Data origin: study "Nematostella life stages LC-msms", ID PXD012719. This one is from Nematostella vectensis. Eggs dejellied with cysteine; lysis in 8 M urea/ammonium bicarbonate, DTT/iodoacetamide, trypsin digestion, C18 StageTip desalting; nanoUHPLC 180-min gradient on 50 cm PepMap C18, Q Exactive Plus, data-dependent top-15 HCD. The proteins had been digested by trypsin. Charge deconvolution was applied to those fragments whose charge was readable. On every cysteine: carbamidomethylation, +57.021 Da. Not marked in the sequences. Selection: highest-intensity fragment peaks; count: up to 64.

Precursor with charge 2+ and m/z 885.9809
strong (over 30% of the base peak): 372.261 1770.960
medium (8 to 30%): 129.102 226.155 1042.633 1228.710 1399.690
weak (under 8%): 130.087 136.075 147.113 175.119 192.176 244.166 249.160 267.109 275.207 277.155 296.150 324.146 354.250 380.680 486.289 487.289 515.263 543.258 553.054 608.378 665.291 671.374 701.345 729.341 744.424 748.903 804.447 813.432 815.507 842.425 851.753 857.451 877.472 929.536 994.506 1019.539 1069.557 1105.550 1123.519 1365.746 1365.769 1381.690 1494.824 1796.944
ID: YLEHWLNLSKDPKK [99%]
Mods: none | Share of listed intensity explained: 90% | Backbone bonds with an ion: 12 of 13 | Observed mass: 1769.947 Da
Marked peaks: y1-H2O 129.10, y1-NH3 130.09, Y immonium 136.08, y1 147.11, internal-PK 226.16, a2 249.16, internal-EH 267.11, y2 275.21, b2 277.16, internal-HW-CO 296.15, internal-HW 324.15, y3-H2O 354.25, y3 372.26, y4 487.29, a4 515.26, b4 543.26, a5 701.35, b5 729.34, y13(2+) 804.45, y7 815.51, b6 842.43, precursor-NH3(2+) 877.47, y8 929.54, y9 1042.63, b8 1069.56, y10 1228.71, y11 1365.77, b11-H2O 1381.69, b11 1399.69, y12 1494.82, precursor 1770.96